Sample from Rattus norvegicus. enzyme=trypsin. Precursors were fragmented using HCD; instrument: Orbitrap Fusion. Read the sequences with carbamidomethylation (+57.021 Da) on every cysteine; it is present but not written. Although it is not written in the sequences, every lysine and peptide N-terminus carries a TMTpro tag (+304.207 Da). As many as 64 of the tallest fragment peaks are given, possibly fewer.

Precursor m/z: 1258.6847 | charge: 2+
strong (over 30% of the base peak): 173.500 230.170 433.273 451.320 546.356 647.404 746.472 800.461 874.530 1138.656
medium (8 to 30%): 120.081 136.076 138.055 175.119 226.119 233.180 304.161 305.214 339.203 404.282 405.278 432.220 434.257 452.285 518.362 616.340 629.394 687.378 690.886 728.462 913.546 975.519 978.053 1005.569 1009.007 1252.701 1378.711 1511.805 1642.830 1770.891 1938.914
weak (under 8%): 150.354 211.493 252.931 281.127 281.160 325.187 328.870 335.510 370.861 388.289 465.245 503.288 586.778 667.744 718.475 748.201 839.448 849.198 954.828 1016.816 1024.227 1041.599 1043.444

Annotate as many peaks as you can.
175.12 -> y1 +R, 304.16 -> y2 +E, 432.22 -> y3 +Q, 616.34 -> y5 +AL, 687.38 -> y6 +A, 800.46 -> y7 +L, 913.55 -> y8 +I, 1041.60 -> y9 +Q, 1138.66 -> y10 +P, 1252.70 -> y11 +N, 690.89 -> y12++ +Q, 1511.81 -> y13 +M, 1642.83 -> y14 +M, 1770.89 -> y15 +Q, 433.27 -> b1 +Q, 546.36 -> b2 +L, 647.40 -> b3 +T, 746.47 -> b4 +V, 874.53 -> b5 +Q, 1005.57 -> b6 +M, 1378.71 -> b9 +MQN, 629.39 -> b3-H2O, 728.46 -> b4-H2O, 405.28 -> a1, 518.36 -> a2, 718.48 -> a4, 226.12 -> PQ internal, 339.20 -> PQI internal, 452.29 -> PQIL internal, 305.21 -> tag ion

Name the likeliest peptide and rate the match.
* QLTVQMMQNPQILAALQER [99%]

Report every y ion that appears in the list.
y1, y2, y3, y5, y6, y7, y8, y9, y10, y11, y12, y13, y14 and y15.

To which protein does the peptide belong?
Nucleosome assembly protein 1-like 1 (Nap1l1, Q9Z2G8), residues 37 to 55 (other genes whose proteins hold it: 1).

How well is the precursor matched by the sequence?
Error -1.1 ppm vs. calculated m/z 1258.6860.

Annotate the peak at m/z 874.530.
The ion b5 accounts for m/z 874.530: the first 5 residues (QLTVQ), charge 1+.